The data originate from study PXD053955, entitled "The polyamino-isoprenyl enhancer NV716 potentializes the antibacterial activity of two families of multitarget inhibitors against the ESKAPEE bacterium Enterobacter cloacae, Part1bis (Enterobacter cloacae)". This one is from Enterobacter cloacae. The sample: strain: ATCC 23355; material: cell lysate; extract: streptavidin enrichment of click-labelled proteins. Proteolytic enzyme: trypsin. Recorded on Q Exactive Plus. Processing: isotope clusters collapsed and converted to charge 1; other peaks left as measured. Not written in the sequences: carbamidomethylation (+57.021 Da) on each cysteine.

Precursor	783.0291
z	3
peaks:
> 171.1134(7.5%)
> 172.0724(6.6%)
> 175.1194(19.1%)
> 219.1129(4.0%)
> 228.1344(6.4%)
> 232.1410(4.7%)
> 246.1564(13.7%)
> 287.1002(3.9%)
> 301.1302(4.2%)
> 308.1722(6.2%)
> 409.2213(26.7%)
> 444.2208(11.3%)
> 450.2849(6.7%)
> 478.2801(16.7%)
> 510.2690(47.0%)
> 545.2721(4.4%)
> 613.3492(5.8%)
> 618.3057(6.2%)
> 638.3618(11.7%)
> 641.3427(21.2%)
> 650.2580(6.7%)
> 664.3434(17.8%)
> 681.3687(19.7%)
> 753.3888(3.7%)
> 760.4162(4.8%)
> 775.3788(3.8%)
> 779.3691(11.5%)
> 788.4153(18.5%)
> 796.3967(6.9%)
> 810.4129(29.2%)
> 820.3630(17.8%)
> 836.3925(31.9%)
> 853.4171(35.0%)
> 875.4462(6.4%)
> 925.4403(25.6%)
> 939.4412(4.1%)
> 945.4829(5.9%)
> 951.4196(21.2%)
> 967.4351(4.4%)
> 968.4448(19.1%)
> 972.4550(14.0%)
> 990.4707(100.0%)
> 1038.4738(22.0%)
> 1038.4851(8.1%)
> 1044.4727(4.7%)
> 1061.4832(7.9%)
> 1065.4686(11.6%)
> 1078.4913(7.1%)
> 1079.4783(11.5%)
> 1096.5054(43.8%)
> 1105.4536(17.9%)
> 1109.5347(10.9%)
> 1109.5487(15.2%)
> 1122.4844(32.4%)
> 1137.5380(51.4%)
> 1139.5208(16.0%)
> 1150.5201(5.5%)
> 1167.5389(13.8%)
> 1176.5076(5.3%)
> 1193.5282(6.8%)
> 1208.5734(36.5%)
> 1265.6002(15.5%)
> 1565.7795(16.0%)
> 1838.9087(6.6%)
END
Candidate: AVGLHYFSDFAGNDGDK[+43.0058]TYAR (strong)
Mods: carbamylation on K17
Chemical formula: C104H147N29O34
Calculated monoisotopic mass: 2346.0665 Da
Precursor mass error: -0.4 ppm
Explained intensity: 68%
Protein: Porin OmpF (ompF, A0A7H8UKZ6)
Location: 38-58
Taxon: Enterobacter cloacae
Identified fragments: 175.1194 y1, 246.1564 y2, 409.2213 y3, 510.2690 y4, 681.3687 y5, 796.3967 y6, 853.4171 y7, 968.4448 y8, 1139.5208 y10, 171.1134 b2, 228.1344 b3, 478.2801 b5, 641.3427 b6, 788.4153 b7, 875.4462 b8, 990.4707 b9, 1137.5380 b10, 1208.5734 b11, 1265.6002 b12, 664.3434 y5-NH3, 779.3691 y6-NH3, 836.3925 y7-NH3, 951.4196 y8-NH3, 1065.4686 y9-NH3, 1122.4844 y10-NH3, 1193.5282 y11-NH3, 972.4550 b9-H2O, 450.2849 a5, 613.3492 a6, 760.4162 a7, 1109.5487 a10, 172.0724 int(GN), 219.1129 int(FA), 287.1002 int(GND), 301.1302 int(HY), 308.1722 int(GLH)